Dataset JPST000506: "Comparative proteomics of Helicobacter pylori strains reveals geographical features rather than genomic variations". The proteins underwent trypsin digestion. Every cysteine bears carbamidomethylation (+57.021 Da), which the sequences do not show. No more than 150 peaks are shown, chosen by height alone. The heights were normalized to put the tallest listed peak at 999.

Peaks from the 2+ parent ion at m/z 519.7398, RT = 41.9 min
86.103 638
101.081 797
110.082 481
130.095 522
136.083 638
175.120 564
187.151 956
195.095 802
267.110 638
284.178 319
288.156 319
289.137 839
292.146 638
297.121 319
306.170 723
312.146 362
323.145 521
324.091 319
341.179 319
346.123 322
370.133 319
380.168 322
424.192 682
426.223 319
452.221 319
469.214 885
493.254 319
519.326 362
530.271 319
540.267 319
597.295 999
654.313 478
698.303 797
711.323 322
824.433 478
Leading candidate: [Gln->pyro-Glu]-QTQTGAYMR
ID confidence: confident
Mass error: +4.8 ppm; Cleavages seen: 6 of 8; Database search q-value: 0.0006; Residues the ladder does not order: Q1-Q3
Explained peaks: 175.120 y1, 288.156 y2-H2O, 289.137 y2-NH3, 306.170 y2, 323.145 b3-H2O, 424.192 b4-H2O, 469.214 y3, 540.267 y4, 597.295 y5, 698.303 y6